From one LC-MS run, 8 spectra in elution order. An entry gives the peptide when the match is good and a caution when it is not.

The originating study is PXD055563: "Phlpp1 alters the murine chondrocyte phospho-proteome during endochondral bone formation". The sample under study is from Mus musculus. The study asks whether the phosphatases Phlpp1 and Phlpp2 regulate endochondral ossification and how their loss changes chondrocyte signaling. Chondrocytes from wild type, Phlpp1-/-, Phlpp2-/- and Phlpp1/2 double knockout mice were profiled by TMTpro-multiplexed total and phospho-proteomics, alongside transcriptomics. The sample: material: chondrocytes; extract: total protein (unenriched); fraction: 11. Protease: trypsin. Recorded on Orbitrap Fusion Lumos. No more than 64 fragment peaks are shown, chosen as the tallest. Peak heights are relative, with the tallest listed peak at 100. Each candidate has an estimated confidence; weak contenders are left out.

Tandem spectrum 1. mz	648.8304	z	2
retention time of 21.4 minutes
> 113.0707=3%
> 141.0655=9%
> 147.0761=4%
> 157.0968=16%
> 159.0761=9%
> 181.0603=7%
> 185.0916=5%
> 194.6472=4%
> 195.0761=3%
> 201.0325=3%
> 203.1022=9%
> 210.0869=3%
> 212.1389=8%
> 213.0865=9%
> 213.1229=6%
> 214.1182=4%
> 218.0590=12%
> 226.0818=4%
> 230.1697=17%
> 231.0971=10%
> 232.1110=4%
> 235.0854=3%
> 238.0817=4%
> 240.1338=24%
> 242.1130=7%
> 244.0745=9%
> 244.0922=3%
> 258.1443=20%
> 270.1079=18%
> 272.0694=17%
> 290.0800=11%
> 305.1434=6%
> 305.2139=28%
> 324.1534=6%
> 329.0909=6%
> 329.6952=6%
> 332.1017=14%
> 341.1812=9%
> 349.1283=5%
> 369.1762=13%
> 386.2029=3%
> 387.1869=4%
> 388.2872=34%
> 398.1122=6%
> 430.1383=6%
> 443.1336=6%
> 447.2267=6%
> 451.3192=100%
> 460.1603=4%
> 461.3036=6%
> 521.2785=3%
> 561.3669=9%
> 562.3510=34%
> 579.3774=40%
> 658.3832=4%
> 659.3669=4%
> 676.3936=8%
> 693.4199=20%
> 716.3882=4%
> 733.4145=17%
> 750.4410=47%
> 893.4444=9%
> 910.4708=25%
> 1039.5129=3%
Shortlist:
- VGTEC[+57.0215]GNQK[+304.2071] (99%)
Formula: C46[13C]7H90N14[15N]2O19S
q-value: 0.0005
Protein match: Filamin-A (Flna, Q8BTM8)
Location: 570-578
Organism: Mus musculus
Fragment assignments:
> 113.0707=3% [?]
> 141.0655=9% [int. GT-H2O]
> 147.0761=4% [?]
> 157.0968=16% [b2]
> 159.0761=9% [int. GT]
> 181.0603=7% [?]
> 185.0916=5% [?]
> 194.6472=4% [?]
> 195.0761=3% [?]
> 201.0325=3% [?]
> 203.1022=9% [int. TE-CO]
> 210.0869=3% [?]
> 212.1389=8% [?]
> 213.0865=9% [int. TE-H2O]
> 213.1229=6% [?]
> 214.1182=4% [?]
> 218.0590=12% [int. C[+57.0215]G]
> 226.0818=4% [?]
> 230.1697=17% [?]
> 231.0971=10% [int. TE]
> 232.1110=4% [?]
> 235.0854=3% [?]
> 238.0817=4% [?]
> 240.1338=24% [b3-H2O]
> 242.1130=7% [?]
> 244.0745=9% [?]
> 244.0922=3% [?]
> 258.1443=20% [b3]
> 270.1079=18% [?]
> 272.0694=17% [int. EC[+57.0215]-H2O]
> 290.0800=11% [int. EC[+57.0215]]
> 305.1434=6% [?]
> 305.2139=28% [intact tag]
> 324.1534=6% [?]
> 329.0909=6% [?]
> 329.6952=6% [?]
> 332.1017=14% [int. C[+57.0215]GN]
> 341.1812=9% [?]
> 349.1283=5% [?]
> 369.1762=13% [b4-H2O]
> 386.2029=3% [?]
> 387.1869=4% [b4]
> 388.2872=34% [?]
> 398.1122=6% [?]
> 430.1383=6% [?]
> 443.1336=6% [?]
> 447.2267=6% [y5-NH3^2]
> 451.3192=100% [y1]
> 460.1603=4% [int. C[+57.0215]GNQ]
> 461.3036=6% [?]
> 521.2785=3% [?]
> 561.3669=9% [y2-H2O]
> 562.3510=34% [y2-NH3]
> 579.3774=40% [y2]
> 658.3832=4% [?]
> 659.3669=4% [?]
> 676.3936=8% [y3-NH3]
> 693.4199=20% [y3]
> 716.3882=4% [?]
> 733.4145=17% [y4-NH3]
> 750.4410=47% [y4]
> 893.4444=9% [y5-NH3]
> 910.4708=25% [y5]
> 1039.5129=3% [y6]

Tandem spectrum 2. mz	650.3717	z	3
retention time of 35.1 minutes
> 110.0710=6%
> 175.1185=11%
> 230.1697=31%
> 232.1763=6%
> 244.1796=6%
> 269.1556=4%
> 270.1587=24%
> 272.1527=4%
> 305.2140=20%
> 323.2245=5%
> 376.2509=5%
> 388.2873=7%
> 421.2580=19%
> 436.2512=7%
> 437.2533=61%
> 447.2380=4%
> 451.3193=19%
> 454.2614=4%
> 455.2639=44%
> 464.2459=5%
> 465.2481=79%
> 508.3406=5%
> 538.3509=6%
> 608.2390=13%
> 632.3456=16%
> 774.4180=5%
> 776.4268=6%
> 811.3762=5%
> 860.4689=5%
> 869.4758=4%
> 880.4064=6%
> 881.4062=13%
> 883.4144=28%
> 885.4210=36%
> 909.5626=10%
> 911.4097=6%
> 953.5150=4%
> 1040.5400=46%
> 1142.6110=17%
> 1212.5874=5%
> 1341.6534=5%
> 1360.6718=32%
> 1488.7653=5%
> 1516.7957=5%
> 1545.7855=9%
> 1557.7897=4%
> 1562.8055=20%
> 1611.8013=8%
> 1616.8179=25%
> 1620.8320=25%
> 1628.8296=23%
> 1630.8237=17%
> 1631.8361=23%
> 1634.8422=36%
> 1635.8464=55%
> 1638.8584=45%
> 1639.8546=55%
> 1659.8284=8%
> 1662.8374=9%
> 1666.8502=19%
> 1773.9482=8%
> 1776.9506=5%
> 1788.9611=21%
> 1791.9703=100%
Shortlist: no peptide assigned

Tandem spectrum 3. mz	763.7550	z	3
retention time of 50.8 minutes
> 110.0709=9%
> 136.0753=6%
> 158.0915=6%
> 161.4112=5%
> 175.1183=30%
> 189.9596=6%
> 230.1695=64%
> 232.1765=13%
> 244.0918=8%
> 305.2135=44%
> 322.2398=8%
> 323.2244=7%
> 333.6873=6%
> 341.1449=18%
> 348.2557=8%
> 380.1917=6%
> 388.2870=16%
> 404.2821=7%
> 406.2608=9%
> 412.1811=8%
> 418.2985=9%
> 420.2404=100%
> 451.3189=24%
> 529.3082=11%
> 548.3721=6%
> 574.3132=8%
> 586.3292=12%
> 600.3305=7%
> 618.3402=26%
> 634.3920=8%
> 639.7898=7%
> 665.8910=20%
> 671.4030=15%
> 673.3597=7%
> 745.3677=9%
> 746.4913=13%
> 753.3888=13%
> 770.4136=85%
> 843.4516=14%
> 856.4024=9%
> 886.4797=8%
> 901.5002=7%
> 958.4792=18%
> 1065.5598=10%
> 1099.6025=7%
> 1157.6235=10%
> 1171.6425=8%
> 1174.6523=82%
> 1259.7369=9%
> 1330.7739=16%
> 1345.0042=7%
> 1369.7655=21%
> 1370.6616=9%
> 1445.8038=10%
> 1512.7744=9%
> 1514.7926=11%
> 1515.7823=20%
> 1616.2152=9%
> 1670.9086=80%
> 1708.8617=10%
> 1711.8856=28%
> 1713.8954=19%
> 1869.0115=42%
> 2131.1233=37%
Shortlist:
- [+304.2071]-DPTPQDAGK[+304.2071]PSGPGSIR selected as M+1 (99%)
Formula: C86[13C]14H164N24[15N]4O32
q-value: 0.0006
Protein match: A disintegrin and metalloproteinase with thrombospondin motifs 1 (Adamts1, P97857)
Location: 234-250
Organism: Mus musculus
Fragment assignments:
> 110.0709=9% [?]
> 136.0753=6% [?]
> 158.0915=6% [y1-NH3]
> 161.4112=5% [?]
> 175.1183=30% [y1]
> 189.9596=6% [?]
> 230.1695=64% [?]
> 232.1765=13% [?]
> 244.0918=8% [int. QD]
> 305.2135=44% [intact tag]
> 322.2398=8% [?]
> 323.2244=7% [?]
> 333.6873=6% [?]
> 341.1449=18% [int. PQD]
> 348.2557=8% [?]
> 380.1917=6% [?]
> 388.2870=16% [?]
> 404.2821=7% [?]
> 406.2608=9% [?]
> 412.1811=8% [int. PQDA]
> 418.2985=9% [?]
> 420.2404=100% [b1]
> 451.3189=24% [?]
> 529.3082=11% [y5]
> 548.3721=6% [?]
> 574.3132=8% [?]
> 586.3292=12% [y6]
> 600.3305=7% [b3-H2O]
> 618.3402=26% [b3]
> 634.3920=8% [?]
> 639.7898=7% [?]
> 665.8910=20% [y11^2]
> 671.4030=15% [?]
> 673.3597=7% [y7]
> 745.3677=9% [?]
> 746.4913=13% [?]
> 753.3888=13% [y8-NH3]
> 770.4136=85% [y8]
> 843.4516=14% [b5]
> 856.4024=9% [?]
> 886.4797=8% [y15^2]
> 901.5002=7% [int. PQDAGK[+304.2071]]
> 958.4792=18% [b6]
> 1065.5598=10% [?]
> 1099.6025=7% [?]
> 1157.6235=10% [?]
> 1171.6425=8% [?]
> 1174.6523=82% [?]
> 1259.7369=9% [y10]
> 1330.7739=16% [y11]
> 1345.0042=7% [?]
> 1369.7655=21% [?]
> 1370.6616=9% [?]
> 1445.8038=10% [y12]
> 1512.7744=9% [?]
> 1514.7926=11% [?]
> 1515.7823=20% [?]
> 1616.2152=9% [?]
> 1670.9086=80% [y14]
> 1708.8617=10% [?]
> 1711.8856=28% [?]
> 1713.8954=19% [?]
> 1869.0115=42% [y16]
> 2131.1233=37% [?]

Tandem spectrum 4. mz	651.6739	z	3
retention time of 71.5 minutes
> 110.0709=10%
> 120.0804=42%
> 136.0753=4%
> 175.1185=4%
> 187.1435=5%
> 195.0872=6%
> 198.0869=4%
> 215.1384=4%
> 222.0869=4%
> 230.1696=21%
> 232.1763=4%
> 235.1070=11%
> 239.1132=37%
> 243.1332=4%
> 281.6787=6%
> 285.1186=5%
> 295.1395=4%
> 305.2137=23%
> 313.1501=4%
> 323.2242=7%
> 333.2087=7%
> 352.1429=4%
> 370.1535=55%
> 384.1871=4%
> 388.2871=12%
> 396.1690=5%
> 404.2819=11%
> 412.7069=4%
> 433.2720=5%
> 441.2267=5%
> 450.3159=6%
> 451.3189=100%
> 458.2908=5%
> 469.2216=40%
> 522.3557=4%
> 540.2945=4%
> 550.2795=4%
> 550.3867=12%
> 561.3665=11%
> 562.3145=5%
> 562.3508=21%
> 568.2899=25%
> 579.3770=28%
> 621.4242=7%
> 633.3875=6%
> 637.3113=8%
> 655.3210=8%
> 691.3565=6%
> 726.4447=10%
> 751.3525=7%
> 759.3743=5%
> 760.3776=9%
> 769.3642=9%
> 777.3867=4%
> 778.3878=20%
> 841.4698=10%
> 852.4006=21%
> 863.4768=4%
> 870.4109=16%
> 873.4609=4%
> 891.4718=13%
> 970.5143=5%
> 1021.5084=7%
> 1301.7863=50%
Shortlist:
- THMVVSNTLEDFQK[+304.2071] (99%)
Formula: C79[13C]7H138N20[15N]2O27S
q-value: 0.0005
Protein match: Bifunctional glutamate/proline--tRNA ligase (Eprs1, Q8CGC7)
Location: 1422-1435
Organism: Mus musculus
Fragment assignments:
> 110.0709=10% [Imm-H]
> 120.0804=42% [Imm-F]
> 136.0753=4% [?]
> 175.1185=4% [?]
> 187.1435=5% [int. TL-CO]
> 195.0872=6% [?]
> 198.0869=4% [?]
> 215.1384=4% [int. TL]
> 222.0869=4% [?]
> 230.1696=21% [?]
> 232.1763=4% [?]
> 235.1070=11% [?]
> 239.1132=37% [b2]
> 243.1332=4% [int. LE]
> 281.6787=6% [y2-NH3^2]
> 285.1186=5% [?]
> 295.1395=4% [?]
> 305.2137=23% [intact tag]
> 313.1501=4% [?]
> 323.2242=7% [?]
> 333.2087=7% [?]
> 352.1429=4% [b3-H2O]
> 370.1535=55% [b3]
> 384.1871=4% [?]
> 388.2871=12% [?]
> 396.1690=5% [?]
> 404.2819=11% [?]
> 412.7069=4% [?]
> 433.2720=5% [?]
> 441.2267=5% [a4]
> 450.3159=6% [?]
> 451.3189=100% [y1]
> 458.2908=5% [?]
> 469.2216=40% [b4]
> 522.3557=4% [?]
> 540.2945=4% [a5]
> 550.2795=4% [b5-H2O]
> 550.3867=12% [?]
> 561.3665=11% [y2-H2O]
> 562.3145=5% [?]
> 562.3508=21% [y2-NH3]
> 568.2899=25% [b5]
> 579.3770=28% [y2]
> 621.4242=7% [?]
> 633.3875=6% [?]
> 637.3113=8% [b6-H2O]
> 655.3210=8% [b6]
> 691.3565=6% [?]
> 726.4447=10% [y3]
> 751.3525=7% [b7-H2O]
> 759.3743=5% [?]
> 760.3776=9% [?]
> 769.3642=9% [b7]
> 777.3867=4% [?]
> 778.3878=20% [?]
> 841.4698=10% [y4]
> 852.4006=21% [b8-H2O]
> 863.4768=4% [?]
> 870.4109=16% [b8]
> 873.4609=4% [?]
> 891.4718=13% [?]
> 970.5143=5% [y5]
> 1021.5084=7% [?]
> 1301.7863=50% [?]

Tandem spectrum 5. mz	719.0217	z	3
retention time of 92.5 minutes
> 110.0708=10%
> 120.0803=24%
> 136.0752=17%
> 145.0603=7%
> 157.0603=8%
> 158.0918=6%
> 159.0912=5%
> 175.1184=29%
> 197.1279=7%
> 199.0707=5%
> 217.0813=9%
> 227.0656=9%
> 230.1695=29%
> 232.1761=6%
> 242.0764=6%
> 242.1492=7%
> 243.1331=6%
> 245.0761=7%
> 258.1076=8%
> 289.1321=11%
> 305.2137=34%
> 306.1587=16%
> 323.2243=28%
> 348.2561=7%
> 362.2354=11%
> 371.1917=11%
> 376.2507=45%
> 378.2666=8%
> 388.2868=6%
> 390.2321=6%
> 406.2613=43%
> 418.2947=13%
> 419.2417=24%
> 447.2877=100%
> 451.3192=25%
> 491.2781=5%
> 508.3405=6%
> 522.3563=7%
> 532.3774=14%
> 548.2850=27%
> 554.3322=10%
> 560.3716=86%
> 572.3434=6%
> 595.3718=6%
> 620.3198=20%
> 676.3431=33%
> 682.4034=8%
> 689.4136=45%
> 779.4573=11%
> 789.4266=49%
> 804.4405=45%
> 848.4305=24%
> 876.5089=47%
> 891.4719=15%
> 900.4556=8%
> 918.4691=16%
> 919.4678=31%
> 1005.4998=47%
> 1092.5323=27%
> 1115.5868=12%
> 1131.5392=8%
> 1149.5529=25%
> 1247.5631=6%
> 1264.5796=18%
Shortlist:
- [+304.2071]-AALEDSN[+0.9840]GSSELQEIMR (99%)
Formula: C82[13C]7H148N22[15N]2O35S
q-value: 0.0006
Protein match: Epidermal growth factor receptor kinase substrate 8 (Eps8, Q08509)
Location: 781-797
Organism: Mus musculus
Fragment assignments:
> 110.0708=10% [?]
> 120.0803=24% [?]
> 136.0752=17% [?]
> 145.0603=7% [int. GS]
> 157.0603=8% [?]
> 158.0918=6% [y1-NH3]
> 159.0912=5% [?]
> 175.1184=29% [y1]
> 197.1279=7% [?]
> 199.0707=5% [int. SE-H2O]
> 217.0813=9% [int. SE]
> 227.0656=9% [int. ED-H2O]
> 230.1695=29% [?]
> 232.1761=6% [?]
> 242.0764=6% [?]
> 242.1492=7% [int. LQ]
> 243.1331=6% [int. LE]
> 245.0761=7% [int. ED]
> 258.1076=8% [int. QE]
> 289.1321=11% [y2-NH3]
> 305.2137=34% [intact tag]
> 306.1587=16% [y2]
> 323.2243=28% [?]
> 348.2561=7% [a1]
> 362.2354=11% [?]
> 371.1917=11% [int. ELQ]
> 376.2507=45% [b1]
> 378.2666=8% [?]
> 388.2868=6% [?]
> 390.2321=6% [?]
> 406.2613=43% [?]
> 418.2947=13% [?]
> 419.2417=24% [y3]
> 447.2877=100% [b2]
> 451.3192=25% [?]
> 491.2781=5% [?]
> 508.3405=6% [?]
> 522.3563=7% [?]
> 532.3774=14% [a3]
> 548.2850=27% [y4]
> 554.3322=10% [?]
> 560.3716=86% [b3]
> 572.3434=6% [?]
> 595.3718=6% [?]
> 620.3198=20% [?]
> 676.3431=33% [y5]
> 682.4034=8% [?]
> 689.4136=45% [b4]
> 779.4573=11% [?]
> 789.4266=49% [y6]
> 804.4405=45% [b5]
> 848.4305=24% [?]
> 876.5089=47% [?]
> 891.4719=15% [b6]
> 900.4556=8% [y7-H2O]
> 918.4691=16% [y7]
> 919.4678=31% [?]
> 1005.4998=47% [y8]
> 1092.5323=27% [y9]
> 1115.5868=12% [?]
> 1131.5392=8% [y10-H2O]
> 1149.5529=25% [y10]
> 1247.5631=6% [y11-NH3]
> 1264.5796=18% [y11]

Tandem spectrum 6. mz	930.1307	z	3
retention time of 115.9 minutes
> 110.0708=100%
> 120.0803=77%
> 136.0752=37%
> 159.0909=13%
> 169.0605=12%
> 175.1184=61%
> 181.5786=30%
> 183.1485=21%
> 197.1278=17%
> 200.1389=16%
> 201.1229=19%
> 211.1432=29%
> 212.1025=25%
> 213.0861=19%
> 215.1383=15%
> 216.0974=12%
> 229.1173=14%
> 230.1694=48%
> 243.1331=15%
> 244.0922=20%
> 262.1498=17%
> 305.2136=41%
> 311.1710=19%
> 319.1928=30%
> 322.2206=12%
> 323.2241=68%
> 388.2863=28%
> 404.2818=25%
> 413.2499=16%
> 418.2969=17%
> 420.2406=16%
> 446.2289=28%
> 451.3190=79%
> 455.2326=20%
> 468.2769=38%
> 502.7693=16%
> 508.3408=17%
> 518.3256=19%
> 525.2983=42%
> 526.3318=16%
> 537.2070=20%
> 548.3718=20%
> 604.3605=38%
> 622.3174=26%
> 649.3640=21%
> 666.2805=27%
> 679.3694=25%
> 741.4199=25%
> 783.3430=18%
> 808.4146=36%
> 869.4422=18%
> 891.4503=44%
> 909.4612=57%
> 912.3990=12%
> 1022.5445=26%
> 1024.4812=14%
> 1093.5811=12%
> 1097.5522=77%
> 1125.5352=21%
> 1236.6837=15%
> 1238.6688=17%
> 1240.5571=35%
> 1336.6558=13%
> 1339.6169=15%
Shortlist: unknown

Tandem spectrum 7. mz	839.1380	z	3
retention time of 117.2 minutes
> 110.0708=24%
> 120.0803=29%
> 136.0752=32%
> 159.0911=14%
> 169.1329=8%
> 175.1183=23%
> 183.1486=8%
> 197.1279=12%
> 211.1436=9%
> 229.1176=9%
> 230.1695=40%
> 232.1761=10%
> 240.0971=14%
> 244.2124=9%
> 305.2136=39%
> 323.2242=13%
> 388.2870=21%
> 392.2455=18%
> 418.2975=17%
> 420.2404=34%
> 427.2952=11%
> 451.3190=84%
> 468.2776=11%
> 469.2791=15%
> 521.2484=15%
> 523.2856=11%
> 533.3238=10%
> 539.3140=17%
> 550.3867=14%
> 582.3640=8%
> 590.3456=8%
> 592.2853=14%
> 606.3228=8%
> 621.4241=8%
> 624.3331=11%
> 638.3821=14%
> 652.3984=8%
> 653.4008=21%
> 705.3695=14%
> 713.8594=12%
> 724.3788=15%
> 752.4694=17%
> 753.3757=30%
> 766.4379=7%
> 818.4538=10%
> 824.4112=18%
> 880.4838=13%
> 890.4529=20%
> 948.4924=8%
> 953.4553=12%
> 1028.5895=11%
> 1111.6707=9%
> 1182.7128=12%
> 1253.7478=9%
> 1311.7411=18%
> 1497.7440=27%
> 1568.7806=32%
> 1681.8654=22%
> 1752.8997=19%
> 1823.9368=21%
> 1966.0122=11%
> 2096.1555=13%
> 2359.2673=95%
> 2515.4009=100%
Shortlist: not identified

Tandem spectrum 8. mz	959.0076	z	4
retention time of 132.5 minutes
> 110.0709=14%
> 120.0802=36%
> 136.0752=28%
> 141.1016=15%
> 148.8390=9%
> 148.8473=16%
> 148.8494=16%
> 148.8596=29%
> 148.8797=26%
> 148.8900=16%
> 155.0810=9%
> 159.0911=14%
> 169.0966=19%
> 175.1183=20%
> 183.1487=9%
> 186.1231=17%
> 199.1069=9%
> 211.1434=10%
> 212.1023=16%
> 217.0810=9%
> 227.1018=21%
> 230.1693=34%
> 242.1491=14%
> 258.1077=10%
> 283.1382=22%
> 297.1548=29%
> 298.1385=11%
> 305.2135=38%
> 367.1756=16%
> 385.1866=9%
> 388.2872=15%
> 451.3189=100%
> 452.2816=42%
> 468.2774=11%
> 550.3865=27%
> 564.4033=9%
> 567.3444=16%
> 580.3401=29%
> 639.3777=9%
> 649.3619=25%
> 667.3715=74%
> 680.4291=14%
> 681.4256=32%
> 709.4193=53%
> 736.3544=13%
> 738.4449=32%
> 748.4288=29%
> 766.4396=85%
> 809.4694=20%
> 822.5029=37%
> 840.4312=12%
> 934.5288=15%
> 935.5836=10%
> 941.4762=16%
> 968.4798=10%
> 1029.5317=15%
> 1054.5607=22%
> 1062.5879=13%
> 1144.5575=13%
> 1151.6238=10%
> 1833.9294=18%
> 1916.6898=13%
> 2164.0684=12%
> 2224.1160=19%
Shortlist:
- [+304.2071]-YVLEM[+15.9949]SENNAPWTILLASVDPEATSVMVK[+304.2071] selected as M+1 (85%)
Formula: C159[13C]14H277N35[15N]4O53S2
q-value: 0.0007
Protein match: Protein sidekick-2 (Sdk2, Q6V4S5)
Location: 629-657
Organism: Mus musculus
Fragment assignments:
> 110.0709=14% [?]
> 120.0802=36% [?]
> 136.0752=28% [Imm-Y]
> 141.1016=15% [?]
> 148.8390=9% [?]
> 148.8473=16% [?]
> 148.8494=16% [?]
> 148.8596=29% [?]
> 148.8797=26% [?]
> 148.8900=16% [?]
> 155.0810=9% [?]
> 159.0911=14% [Imm-W]
> 169.0966=19% [?]
> 175.1183=20% [?]
> 183.1487=9% [?]
> 186.1231=17% [?]
> 199.1069=9% [?]
> 211.1434=10% [?]
> 212.1023=16% [?]
> 217.0810=9% [?]
> 227.1018=21% [?]
> 230.1693=34% [?]
> 242.1491=14% [?]
> 258.1077=10% [?]
> 283.1382=22% [?]
> 297.1548=29% [?]
> 298.1385=11% [?]
> 305.2135=38% [intact tag]
> 367.1756=16% [?]
> 385.1866=9% [?]
> 388.2872=15% [?]
> 451.3189=100% [y1]
> 452.2816=42% [?]
> 468.2774=11% [b1]
> 550.3865=27% [y2]
> 564.4033=9% [?]
> 567.3444=16% [b2]
> 580.3401=29% [?]
> 639.3777=9% [?]
> 649.3619=25% [?]
> 667.3715=74% [?]
> 680.4291=14% [b3]
> 681.4256=32% [y3]
> 709.4193=53% [?]
> 736.3544=13% [?]
> 738.4449=32% [?]
> 748.4288=29% [?]
> 766.4396=85% [?]
> 809.4694=20% [b4]
> 822.5029=37% [?]
> 840.4312=12% [?]
> 934.5288=15% [?]
> 935.5836=10% [?]
> 941.4762=16% [?]
> 968.4798=10% [?]
> 1029.5317=15% [?]
> 1054.5607=22% [?]
> 1062.5879=13% [?]
> 1144.5575=13% [?]
> 1151.6238=10% [y8-NH3]
> 1833.9294=18% [?]
> 1916.6898=13% [?]
> 2164.0684=12% [?]
> 2224.1160=19% [?]